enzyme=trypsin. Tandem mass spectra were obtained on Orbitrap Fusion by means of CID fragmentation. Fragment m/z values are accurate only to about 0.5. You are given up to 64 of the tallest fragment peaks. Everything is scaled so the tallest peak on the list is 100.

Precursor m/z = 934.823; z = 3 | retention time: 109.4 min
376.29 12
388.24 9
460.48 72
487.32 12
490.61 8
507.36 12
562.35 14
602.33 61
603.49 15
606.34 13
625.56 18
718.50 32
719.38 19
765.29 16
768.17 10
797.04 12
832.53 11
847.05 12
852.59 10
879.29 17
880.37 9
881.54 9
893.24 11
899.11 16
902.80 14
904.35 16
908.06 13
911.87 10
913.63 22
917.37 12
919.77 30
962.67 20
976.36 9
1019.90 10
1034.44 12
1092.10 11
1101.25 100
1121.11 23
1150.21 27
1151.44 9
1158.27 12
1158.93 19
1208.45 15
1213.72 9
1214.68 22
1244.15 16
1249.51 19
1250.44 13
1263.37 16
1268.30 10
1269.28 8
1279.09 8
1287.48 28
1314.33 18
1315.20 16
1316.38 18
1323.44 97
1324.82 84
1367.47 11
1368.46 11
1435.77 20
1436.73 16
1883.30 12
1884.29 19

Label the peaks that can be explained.
376.29: y1 | 562.35: y2 | 919.77: y3 | 460.48: y3 2+ | 1034.44: y4 | 1249.51: y6 | 1435.77: y7 | 718.50: y7 2+ | 911.87: y11 2+ | 962.67: y12 2+ | 1019.90: y13 2+ | 1101.25: y14 2+ | 1158.93: y15 2+ | 1208.45: y16 2+ | 388.24: b2 | 487.32: b3 | 602.33: b4 | 765.29: b5 | 879.29: b6 | 606.34: b9 2+ | 1367.47: b11 | 1121.11: b16 2+ | 1092.10: y14-H2O 2+ | 768.17: y8 2+ or b12-H2O 2+ | 603.49: b4 M+1 | 880.37: b6 M+1 | 1250.44: y6 M+1 | 1368.46: b11 M+1 | 1436.73: y7 M+1

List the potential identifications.
(tmt)-SAVDYNTC(cam)AGVWSQDK(tmt)WK(tmt) (high, 99%)

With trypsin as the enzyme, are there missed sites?
1; cleavage was missed after K16.

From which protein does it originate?
YTH domain-containing family protein 2 (YTHDF2, Q9Y5A9), residues 475 to 492.

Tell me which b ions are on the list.
b2, b3, b4, b5, b6, b9, b11 and b16.